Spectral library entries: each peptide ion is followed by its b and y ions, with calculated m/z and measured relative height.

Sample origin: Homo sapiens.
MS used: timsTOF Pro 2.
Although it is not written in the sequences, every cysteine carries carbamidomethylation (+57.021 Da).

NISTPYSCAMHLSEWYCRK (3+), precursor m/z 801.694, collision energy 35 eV
228.134, 74 "b2"
315.166, 56 "b3"
626.308, 25 "y4"
994.430, 38 "b9"
994.434, 50 "y15^2"
1044.958, 56 "y16^2"
1088.474, 100 "y17^2"

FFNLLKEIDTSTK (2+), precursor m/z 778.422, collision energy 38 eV
248.160, 51 "y2"
409.187, 42 "b3"
436.240, 100 "y4"
522.271, 47 "b4"
551.267, 58 "y5"
635.355, 39 "b5"
664.351, 36 "y6"
793.394, 53 "y7"
892.493, 18 "b7"
921.489, 57 "y8"
1034.573, 42 "y9"
1120.604, 50 "b9"
1147.657, 30 "y10"
1261.700, 45 "y11"

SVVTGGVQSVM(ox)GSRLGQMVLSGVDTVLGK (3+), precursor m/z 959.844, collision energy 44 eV
387.224, 53 "b4"
501.267, 54 "b6"
517.334, 71 "y5"
600.335, 57 "b7"
728.394, 48 "b8"
731.430, 69 "y7"
766.398, 67 "b16^2"
788.451, 76 "y8"
815.426, 44 "b9"
875.483, 66 "y9"
909.001, 51 "y18^2"
914.494, 43 "b10"
945.482, 47 "b19^2"
982.519, 82 "y19^2"
988.567, 59 "y10"
1002.024, 56 "b20^2"
1032.053, 100 "y20^2"
1075.569, 55 "y21^2"
1087.636, 37 "y11"
1139.598, 64 "y22^2"
1217.643, 76 "y24^2"
1246.154, 75 "y25^2"
1296.678, 43 "y26^2"
1346.212, 60 "y27^2"
1395.746, 39 "y28^2"